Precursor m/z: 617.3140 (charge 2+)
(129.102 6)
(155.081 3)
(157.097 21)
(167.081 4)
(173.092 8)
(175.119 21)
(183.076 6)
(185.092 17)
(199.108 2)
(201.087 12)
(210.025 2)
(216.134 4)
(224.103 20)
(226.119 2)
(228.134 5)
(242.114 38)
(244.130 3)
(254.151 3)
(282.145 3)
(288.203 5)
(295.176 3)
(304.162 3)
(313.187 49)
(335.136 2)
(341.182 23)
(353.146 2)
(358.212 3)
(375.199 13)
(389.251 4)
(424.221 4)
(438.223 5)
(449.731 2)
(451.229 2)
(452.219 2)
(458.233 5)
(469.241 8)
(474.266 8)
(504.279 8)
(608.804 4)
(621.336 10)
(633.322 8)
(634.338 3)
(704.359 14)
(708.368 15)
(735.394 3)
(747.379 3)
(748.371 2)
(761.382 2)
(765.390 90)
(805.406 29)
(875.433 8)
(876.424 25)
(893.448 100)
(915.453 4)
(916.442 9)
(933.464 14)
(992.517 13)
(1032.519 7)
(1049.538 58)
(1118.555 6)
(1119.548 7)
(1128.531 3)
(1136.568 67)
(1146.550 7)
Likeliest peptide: PSGVQGSFVAER, probability 99%
Molecular formula: C53H84N16O18
Share of listed intensity explained: 81%
Bond coverage: 11 of 11
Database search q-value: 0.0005
Protein match: Probable serine protease HtrA1 (htrA1, O06291)
Location: 62-73
Species: Mycobacterium tuberculosis
Fragment annotation: 175.119 y1+, 304.162 y2+, 375.199 y3+, 474.266 y4+, 621.336 y5+, 708.368 y6+, 765.390 y7+, 893.448 y8+, 992.517 y9+, 1049.538 y10+, 1136.568 y11+, 185.092 b2+, 242.114 b3+, 341.182 b4+, 469.241 b5+, 747.379 y7-H2O+, 875.433 y8-H2O+, 876.424 y8-NH3+, 438.223 y8-H2O++, 1032.519 y10-NH3+, 1118.555 y11-H2O+, 1119.548 y11-NH3+, 167.081 b2-H2O+, 224.103 b3-H2O+, 451.229 b5-H2O+, 452.219 b5-NH3+, 157.097 a2+, 313.187 a4+, 608.804 precursor-NH3++, 173.092 int AE-CO, 183.076 int AE-H2O, 201.087 int AE, 226.119 int SGV-H2O, 228.134 int VQ, 244.130 int SGV

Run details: The sample comes from Mycobacterium tuberculosis H37Rv. For digestion, trypsin was used. MS used: Orbitrap Eclipse.